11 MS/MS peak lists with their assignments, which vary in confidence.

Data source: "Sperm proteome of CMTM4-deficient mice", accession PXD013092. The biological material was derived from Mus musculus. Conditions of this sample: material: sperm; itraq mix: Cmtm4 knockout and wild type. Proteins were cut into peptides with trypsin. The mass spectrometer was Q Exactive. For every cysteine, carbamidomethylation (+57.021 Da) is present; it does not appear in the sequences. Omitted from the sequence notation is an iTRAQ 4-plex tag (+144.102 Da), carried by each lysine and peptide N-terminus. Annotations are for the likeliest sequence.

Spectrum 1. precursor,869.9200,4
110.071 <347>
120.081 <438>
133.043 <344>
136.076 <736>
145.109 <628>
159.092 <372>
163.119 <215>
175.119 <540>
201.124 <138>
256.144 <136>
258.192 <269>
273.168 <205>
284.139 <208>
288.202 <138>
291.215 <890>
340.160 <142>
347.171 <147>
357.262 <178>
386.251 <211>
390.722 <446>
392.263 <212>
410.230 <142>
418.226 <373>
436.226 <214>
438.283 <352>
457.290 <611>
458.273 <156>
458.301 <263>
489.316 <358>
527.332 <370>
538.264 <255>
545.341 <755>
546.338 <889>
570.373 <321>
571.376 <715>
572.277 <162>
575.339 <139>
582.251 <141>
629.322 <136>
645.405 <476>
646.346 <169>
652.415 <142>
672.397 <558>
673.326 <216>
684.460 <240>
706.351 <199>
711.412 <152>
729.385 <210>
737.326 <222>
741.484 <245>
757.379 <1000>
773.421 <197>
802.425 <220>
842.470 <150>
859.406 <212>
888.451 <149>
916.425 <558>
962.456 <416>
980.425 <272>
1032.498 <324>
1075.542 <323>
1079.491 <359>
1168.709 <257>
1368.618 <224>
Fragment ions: [(291.215, "y1+"), (392.263, "y2+"), (489.316, "y3+"), (546.338, "y4+"), (645.405, "y5+"), (258.192, "b1+"), (458.273, "b3+"), (773.421, "b6+"), (1032.498, "b9+"), (133.043, "C(cam) immonium"), (136.076, "Y immonium"), (159.092, "W immonium"), (145.109, "whole tag")]
Proposed peptide: IEAISDSDGVNYPWYGNTTETCTIVGPTK
Est. probability: 0.90
Formula: C147[13C]6H234N36[15N]2O52S

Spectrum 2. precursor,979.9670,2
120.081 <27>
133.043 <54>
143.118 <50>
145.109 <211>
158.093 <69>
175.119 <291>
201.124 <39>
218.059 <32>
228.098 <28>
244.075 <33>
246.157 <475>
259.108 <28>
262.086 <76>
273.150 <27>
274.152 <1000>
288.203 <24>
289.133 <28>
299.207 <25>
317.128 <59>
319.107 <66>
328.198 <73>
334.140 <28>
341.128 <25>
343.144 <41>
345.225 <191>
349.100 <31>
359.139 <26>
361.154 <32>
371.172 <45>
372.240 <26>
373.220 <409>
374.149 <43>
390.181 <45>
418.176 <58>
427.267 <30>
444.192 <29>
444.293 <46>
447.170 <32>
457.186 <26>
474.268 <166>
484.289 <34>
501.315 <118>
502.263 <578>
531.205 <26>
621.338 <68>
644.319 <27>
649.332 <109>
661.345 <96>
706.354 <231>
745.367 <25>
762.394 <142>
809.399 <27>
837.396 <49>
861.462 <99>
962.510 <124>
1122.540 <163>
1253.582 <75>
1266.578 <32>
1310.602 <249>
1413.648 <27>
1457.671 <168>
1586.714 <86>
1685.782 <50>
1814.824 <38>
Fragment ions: [(175.119, "y1+"), (288.203, "y2+"), (345.225, "y3+"), (444.293, "y4+"), (501.315, "y5+"), (661.345, "y6+"), (762.394, "y7+"), (861.462, "y8+"), (962.510, "y9+"), (1122.540, "y10+"), (1253.582, "y11+"), (1310.602, "y12+"), (1457.671, "y13+"), (1586.714, "y14+"), (1685.782, "y15+"), (274.152, "b1+"), (373.220, "b2+"), (502.263, "b3+"), (649.332, "b4+"), (706.354, "b5+"), (837.396, "b6+"), (158.093, "y1-NH3+"), (328.198, "y3-NH3+"), (427.267, "y4-NH3+"), (484.289, "y5-NH3+"), (644.319, "y6-NH3+"), (745.367, "y7-NH3+"), (246.157, "a1+"), (474.268, "a3+"), (621.338, "a4+"), (809.399, "a6+"), (201.124, "int TV"), (218.059, "int CG"), (244.075, "int CT-H2O"), (262.086, "int CT"), (317.128, "int CGV"), (319.107, "int TCG"), (334.140, "int EFG"), (343.144, "int CTV-H2O"), (349.100, "int GMC"), (361.154, "int CTV"), (374.149, "int CGVG"), (418.176, "int VTCG"), (120.081, "F immonium"), (133.043, "C(cam) immonium"), (145.109, "whole tag")]
Proposed peptide: EVEFGMCTVTCGVGIR
Est. probability: 0.99
Formula: C79[13C]3H135N22[15N]O26S3

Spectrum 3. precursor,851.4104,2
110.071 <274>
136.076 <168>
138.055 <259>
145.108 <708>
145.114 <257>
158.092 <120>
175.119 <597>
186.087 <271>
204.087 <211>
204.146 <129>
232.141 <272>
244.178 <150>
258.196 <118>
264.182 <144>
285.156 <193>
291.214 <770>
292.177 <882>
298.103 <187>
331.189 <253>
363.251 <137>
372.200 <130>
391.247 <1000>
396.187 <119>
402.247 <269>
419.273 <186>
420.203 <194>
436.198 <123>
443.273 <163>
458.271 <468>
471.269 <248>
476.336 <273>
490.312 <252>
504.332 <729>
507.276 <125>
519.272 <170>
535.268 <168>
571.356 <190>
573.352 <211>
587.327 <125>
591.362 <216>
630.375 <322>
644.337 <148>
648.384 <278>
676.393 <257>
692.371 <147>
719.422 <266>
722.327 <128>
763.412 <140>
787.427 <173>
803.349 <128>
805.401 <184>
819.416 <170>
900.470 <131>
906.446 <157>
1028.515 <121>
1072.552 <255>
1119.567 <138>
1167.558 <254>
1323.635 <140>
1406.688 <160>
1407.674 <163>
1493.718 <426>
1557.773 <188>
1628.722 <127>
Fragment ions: [(175.119, "y1+"), (587.327, "y5+"), (805.401, "y7+"), (906.446, "y8+"), (1167.558, "y10+"), (1323.635, "y12+"), (232.141, "b1+"), (436.198, "b3+"), (535.268, "b4+"), (158.092, "y1-NH3+"), (1406.688, "y13-CH4SO+"), (372.200, "b3-CH4SO+"), (471.269, "b4-CH4SO+"), (204.146, "a1+"), (819.416, "parent-CH4SO++"), (145.108, "whole tag")]
Proposed peptide: SM[+15.9949]GVFNTSMGNLQR
Est. probability: 0.90
Formula: C67[13C]3H116N21[15N]O23S2

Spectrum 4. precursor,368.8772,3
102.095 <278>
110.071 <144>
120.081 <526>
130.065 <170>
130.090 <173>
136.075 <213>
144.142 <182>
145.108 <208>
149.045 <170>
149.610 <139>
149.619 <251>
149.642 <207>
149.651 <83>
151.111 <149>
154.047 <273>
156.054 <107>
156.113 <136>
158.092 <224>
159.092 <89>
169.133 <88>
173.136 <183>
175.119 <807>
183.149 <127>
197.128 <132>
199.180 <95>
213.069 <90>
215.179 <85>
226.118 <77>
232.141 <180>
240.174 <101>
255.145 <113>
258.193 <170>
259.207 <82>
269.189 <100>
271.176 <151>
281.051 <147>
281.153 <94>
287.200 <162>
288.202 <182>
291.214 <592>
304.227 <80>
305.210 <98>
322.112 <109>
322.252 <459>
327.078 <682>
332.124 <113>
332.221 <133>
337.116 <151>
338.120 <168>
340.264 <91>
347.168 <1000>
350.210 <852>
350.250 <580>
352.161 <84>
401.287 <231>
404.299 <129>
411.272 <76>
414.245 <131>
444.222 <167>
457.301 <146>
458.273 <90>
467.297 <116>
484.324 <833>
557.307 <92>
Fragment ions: [(175.119, "y1+"), (288.202, "y2+"), (401.287, "y3+"), (232.141, "b1+"), (347.168, "b2+"), (444.222, "b3+"), (557.307, "b4+"), (158.092, "y1-NH3+"), (271.176, "y2-NH3+"), (484.324, "y4-CH4SO+"), (145.108, "whole tag")]
Proposed peptide: SDPIM[+15.9949]LLR
Est. probability: 0.99
Formula: C45[13C]3H85N12[15N]O14S

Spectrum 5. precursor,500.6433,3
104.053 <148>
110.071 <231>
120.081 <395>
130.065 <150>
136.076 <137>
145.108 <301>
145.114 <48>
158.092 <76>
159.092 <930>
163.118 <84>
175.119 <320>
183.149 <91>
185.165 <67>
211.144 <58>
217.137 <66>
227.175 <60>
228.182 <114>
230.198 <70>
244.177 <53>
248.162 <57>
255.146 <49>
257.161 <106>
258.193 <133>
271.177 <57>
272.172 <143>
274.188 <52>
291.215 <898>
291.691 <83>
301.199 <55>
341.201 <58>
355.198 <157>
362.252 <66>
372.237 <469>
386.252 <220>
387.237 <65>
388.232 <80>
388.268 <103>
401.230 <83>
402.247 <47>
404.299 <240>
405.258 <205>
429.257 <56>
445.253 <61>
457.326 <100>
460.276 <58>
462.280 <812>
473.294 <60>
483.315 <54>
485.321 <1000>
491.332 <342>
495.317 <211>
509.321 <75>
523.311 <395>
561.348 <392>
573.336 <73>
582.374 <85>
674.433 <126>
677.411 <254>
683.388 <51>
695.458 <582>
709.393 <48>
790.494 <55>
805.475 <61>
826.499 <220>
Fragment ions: [(291.215, "y1+"), (405.258, "y2+"), (462.280, "y3+"), (561.348, "y4+"), (674.433, "y5+"), (805.475, "y6+"), (244.177, "b1+"), (372.237, "b2+"), (485.321, "b3+"), (582.374, "b4+"), (695.458, "b5+"), (826.499, "b6+"), (274.188, "y1-NH3+"), (388.232, "y2-NH3+"), (445.253, "y3-NH3+"), (457.326, "a3+"), (183.149, "int IP-CO"), (211.144, "int IP"), (104.053, "M immonium"), (145.108, "whole tag")]
Proposed peptide: VQIPIMLVGNK
Est. probability: 0.99
Formula: C63[13C]6H122N16[15N]2O16S

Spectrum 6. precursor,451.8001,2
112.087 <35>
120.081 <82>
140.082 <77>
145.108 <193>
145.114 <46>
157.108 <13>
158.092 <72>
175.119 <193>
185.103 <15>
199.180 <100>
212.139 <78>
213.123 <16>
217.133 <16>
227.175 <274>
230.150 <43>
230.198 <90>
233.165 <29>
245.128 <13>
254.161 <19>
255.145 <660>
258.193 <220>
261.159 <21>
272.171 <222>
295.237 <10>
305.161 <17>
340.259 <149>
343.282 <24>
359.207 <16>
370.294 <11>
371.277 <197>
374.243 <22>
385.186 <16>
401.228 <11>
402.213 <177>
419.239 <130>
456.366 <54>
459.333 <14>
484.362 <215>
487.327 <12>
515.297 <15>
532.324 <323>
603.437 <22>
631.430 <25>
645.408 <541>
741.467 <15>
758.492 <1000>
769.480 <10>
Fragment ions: [(532.324, "y5+"), (645.408, "y6+"), (258.193, "b1+"), (371.277, "b2+"), (230.198, "a1+"), (343.282, "a2+"), (145.108, "whole tag")]
Proposed peptide: LLGVLML
Est. probability: 0.45
Also possible: anything else 0.55

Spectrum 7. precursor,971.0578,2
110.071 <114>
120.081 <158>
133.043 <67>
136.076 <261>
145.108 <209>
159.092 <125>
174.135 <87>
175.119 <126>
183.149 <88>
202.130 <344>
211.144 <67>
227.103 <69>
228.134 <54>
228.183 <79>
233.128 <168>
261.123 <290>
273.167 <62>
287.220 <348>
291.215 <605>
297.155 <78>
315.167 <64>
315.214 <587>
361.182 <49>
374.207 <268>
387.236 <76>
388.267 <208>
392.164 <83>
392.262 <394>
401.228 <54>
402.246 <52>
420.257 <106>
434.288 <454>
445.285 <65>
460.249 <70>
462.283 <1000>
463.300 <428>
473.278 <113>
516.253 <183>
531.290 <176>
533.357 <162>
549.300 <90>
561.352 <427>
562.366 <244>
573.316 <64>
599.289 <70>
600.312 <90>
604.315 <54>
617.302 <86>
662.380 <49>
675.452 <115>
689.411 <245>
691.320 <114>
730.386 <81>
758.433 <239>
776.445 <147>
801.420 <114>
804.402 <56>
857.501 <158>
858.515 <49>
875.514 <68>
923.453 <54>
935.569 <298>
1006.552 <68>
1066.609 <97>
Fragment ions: [(291.215, "y1+"), (392.262, "y2+"), (463.300, "y3+"), (562.366, "y4+"), (675.452, "y5+"), (935.569, "y7+"), (1066.609, "y8+"), (202.130, "b1+"), (315.214, "b2+"), (462.283, "b3+"), (561.352, "b4+"), (689.411, "b5+"), (776.445, "b6+"), (875.514, "b7+"), (1006.552, "b8+"), (445.285, "y3-H2O+"), (758.433, "b6-H2O+"), (857.501, "b7-H2O+"), (174.135, "a1+"), (287.220, "a2+"), (434.288, "a3+"), (533.357, "a4+"), (228.134, "int VQ"), (233.128, "int PY-CO"), (261.123, "int PY"), (297.155, "int VQS-H2O"), (315.167, "int VQS"), (374.207, "int PYL"), (392.164, "int MPY"), (473.278, "int PYLV"), (120.081, "F immonium"), (136.076, "Y immonium"), (145.108, "whole tag")]
Proposed peptide: GIFVQSVMPYLVATK
Est. probability: 0.99
Formula: C86[13C]6H149N19[15N]2O22S

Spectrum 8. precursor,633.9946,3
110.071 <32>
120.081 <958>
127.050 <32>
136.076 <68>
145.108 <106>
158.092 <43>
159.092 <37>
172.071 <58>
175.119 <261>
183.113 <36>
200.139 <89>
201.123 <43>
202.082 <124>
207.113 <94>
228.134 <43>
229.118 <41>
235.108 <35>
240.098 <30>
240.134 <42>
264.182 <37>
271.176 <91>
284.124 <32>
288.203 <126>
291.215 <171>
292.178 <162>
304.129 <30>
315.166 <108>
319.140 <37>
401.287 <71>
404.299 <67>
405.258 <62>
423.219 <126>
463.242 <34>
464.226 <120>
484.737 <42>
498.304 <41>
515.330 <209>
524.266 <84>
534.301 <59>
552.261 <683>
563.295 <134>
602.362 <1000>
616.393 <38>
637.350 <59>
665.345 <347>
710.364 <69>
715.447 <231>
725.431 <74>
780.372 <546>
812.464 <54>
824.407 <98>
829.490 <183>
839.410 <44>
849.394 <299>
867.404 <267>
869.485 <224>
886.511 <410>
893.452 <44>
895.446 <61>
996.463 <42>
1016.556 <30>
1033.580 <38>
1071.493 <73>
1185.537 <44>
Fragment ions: [(175.119, "y1+"), (288.203, "y2+"), (401.287, "y3+"), (515.330, "y4+"), (602.362, "y5+"), (715.447, "y6+"), (829.490, "y7+"), (886.511, "y8+"), (1033.580, "y9+"), (292.178, "b1+"), (423.219, "b2+"), (552.261, "b3+"), (665.345, "b4+"), (780.372, "b5+"), (867.404, "b6+"), (1071.493, "b8+"), (1185.537, "b9+"), (158.092, "y1-NH3+"), (271.176, "y2-NH3+"), (498.304, "y4-NH3+"), (812.464, "y7-NH3+"), (869.485, "y8-NH3+"), (1016.556, "y9-NH3+"), (849.394, "b6-H2O+"), (996.463, "b7-H2O+"), (264.182, "a1+"), (524.266, "a3+"), (637.350, "a4+"), (839.410, "a6+"), (172.071, "int GN"), (183.113, "int IS-H2O"), (200.139, "int NI-CO"), (201.123, "int IS"), (202.082, "int SN"), (207.113, "int SF-CO"), (228.134, "int NI"), (229.118, "int LD"), (235.108, "int SF"), (315.166, "int NIS"), (319.140, "int FGN"), (120.081, "F immonium"), (145.108, "whole tag")]
Proposed peptide: FMELDSFGNISNILR
Est. probability: 0.99
Formula: C82[13C]3H134N21[15N]O25S

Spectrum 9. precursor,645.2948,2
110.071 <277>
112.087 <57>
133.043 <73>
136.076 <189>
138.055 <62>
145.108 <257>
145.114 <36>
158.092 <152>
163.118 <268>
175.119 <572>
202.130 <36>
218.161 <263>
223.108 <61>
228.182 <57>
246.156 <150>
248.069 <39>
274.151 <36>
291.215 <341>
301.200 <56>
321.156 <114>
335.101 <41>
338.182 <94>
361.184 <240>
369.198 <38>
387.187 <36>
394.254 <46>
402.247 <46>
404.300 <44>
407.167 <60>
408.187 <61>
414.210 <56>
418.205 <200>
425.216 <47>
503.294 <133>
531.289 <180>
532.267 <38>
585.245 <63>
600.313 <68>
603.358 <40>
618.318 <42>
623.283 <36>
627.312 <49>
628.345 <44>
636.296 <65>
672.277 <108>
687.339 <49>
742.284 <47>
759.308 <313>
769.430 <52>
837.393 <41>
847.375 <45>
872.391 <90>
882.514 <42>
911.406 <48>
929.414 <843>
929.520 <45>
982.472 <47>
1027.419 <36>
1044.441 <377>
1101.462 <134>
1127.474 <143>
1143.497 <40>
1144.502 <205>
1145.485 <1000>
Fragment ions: [(175.119, "y1+"), (338.182, "y2+"), (425.216, "y3+"), (585.245, "y4+"), (672.277, "y5+"), (759.308, "y6+"), (872.391, "y7+"), (929.414, "y8+"), (1044.441, "y9+"), (246.156, "b1+"), (361.184, "b2+"), (418.205, "b3+"), (531.289, "b4+"), (618.318, "b5+"), (158.092, "y1-NH3+"), (321.156, "y2-NH3+"), (408.187, "y3-NH3+"), (742.284, "y6-NH3+"), (911.406, "y8-H2O+"), (1027.419, "y9-NH3+"), (600.313, "b5-H2O+"), (687.339, "b6-H2O+"), (847.375, "b7-H2O+"), (218.161, "a1+"), (503.294, "a4+"), (636.296, "parent-H2O++"), (248.069, "int SC"), (335.101, "int SSC"), (112.087, "R-NH3 immonium"), (133.043, "C(cam) immonium"), (136.076, "Y immonium"), (145.108, "whole tag")]
Proposed peptide: TDGLSSCSYR
Est. probability: 0.90
Formula: C49[13C]3H84N15[15N]O20S

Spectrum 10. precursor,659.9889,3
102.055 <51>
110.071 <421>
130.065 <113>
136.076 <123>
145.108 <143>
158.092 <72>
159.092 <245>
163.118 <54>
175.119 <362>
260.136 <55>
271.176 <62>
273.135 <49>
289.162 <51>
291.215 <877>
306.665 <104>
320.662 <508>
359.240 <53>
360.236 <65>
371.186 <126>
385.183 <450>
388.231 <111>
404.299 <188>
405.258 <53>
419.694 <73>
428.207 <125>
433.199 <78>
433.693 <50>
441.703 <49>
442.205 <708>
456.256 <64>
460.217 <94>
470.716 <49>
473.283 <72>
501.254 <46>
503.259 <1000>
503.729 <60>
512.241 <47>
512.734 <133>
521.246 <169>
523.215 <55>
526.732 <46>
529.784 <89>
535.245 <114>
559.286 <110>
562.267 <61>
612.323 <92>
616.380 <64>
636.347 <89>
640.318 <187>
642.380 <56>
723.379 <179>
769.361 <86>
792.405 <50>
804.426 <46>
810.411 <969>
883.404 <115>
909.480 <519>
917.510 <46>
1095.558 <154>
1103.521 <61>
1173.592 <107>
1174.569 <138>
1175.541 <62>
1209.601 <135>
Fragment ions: [(175.119, "y1+"), (359.240, "y3+"), (473.283, "y4+"), (636.347, "y5+"), (723.379, "y6+"), (810.411, "y7+"), (909.480, "y8+"), (1095.558, "y9+"), (1209.601, "y10+"), (289.162, "b2+"), (388.231, "b3+"), (503.259, "b4+"), (640.318, "b5+"), (320.662, "b5++"), (769.361, "b6+"), (385.183, "b6++"), (883.404, "b7+"), (442.205, "b7++"), (535.245, "b8++"), (158.092, "y1-NH3+"), (271.176, "y2-NH3+"), (456.256, "y4-NH3+"), (792.405, "y7-H2O+"), (433.199, "b7-H2O++"), (433.693, "b7-NH3++"), (526.732, "b8-NH3++"), (360.236, "a3+"), (612.323, "a5+"), (460.217, "int WVSS"), (102.055, "E immonium"), (110.071, "H immonium"), (136.076, "Y immonium"), (159.092, "W immonium"), (145.108, "whole tag")]
Proposed peptide: GSVDHENWVSSYNALR
Est. probability: 0.99
Formula: C83[13C]3H128N25[15N]O28

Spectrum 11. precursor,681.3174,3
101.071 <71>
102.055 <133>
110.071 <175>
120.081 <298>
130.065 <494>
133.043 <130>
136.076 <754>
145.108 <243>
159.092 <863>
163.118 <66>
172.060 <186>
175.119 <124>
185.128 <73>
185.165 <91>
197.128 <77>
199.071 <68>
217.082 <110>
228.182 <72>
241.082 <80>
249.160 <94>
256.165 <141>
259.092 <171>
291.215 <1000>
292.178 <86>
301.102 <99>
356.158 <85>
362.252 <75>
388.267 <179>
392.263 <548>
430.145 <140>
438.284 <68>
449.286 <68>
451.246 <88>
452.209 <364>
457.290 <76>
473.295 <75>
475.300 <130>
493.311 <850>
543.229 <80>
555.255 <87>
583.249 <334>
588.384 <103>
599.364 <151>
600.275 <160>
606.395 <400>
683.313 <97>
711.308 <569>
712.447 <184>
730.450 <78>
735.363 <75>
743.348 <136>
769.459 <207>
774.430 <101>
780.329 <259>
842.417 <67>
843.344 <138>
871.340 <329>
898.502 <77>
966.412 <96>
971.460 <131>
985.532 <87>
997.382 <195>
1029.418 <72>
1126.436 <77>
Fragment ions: [(291.215, "y1+"), (392.263, "y2+"), (493.311, "y3+"), (606.395, "y4+"), (769.459, "y5+"), (898.502, "y6+"), (985.532, "y7+"), (292.178, "b1+"), (452.209, "b2+"), (583.249, "b3+"), (711.308, "b4+"), (871.340, "b5+"), (475.300, "y3-H2O+"), (588.384, "y4-H2O+"), (1126.436, "b7-H2O+"), (555.255, "a3+"), (683.313, "a4+"), (843.344, "a5+"), (199.071, "int SE-H2O"), (217.082, "int SE"), (101.071, "Q immonium"), (102.055, "E immonium"), (120.081, "F immonium"), (133.043, "C(cam) immonium"), (136.076, "Y immonium"), (159.092, "W immonium"), (145.108, "whole tag")]
Proposed peptide: FCMQCWSEYLTTK
Est. probability: 0.99
Formula: C85[13C]6H136N20[15N]2O25S3